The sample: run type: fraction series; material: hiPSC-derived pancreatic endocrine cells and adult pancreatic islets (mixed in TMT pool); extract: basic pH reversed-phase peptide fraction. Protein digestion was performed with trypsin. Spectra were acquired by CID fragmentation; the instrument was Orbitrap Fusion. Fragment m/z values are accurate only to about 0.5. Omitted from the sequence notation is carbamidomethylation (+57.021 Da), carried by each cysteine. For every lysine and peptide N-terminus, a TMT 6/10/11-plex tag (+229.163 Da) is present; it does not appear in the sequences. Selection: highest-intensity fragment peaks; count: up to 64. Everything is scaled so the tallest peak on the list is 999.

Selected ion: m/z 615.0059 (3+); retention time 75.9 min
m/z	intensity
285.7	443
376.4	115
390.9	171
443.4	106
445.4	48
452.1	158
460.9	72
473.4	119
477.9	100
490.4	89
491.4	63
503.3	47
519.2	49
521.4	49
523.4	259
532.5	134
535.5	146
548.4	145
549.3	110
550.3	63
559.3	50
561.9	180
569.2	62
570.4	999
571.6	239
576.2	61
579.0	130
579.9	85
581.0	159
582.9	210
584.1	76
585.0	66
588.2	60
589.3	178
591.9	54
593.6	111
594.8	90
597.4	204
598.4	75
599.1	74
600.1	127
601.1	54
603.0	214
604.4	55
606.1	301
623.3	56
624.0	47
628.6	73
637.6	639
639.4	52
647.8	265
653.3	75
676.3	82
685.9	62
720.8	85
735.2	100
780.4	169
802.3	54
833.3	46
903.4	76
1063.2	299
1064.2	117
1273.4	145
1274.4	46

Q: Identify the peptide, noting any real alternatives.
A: AADSLDTCPIPPK (0.99)

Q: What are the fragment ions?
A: 285.7 y3++, 376.4 y1, 390.9 y5++, 443.4 b7-H2O++, 452.1 b7++, 473.4 y2, 521.4 y7++, 523.4 b8-H2O++, 532.5 b8++, 570.4 y3, 579.0 y8++, 581.0 b9++, 637.6 b10++, 685.9 b11++, 780.4 y5, 802.3 b6, 903.4 b7, 1273.4 b10, 1274.4 b10 isotope

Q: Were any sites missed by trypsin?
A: Count: 0.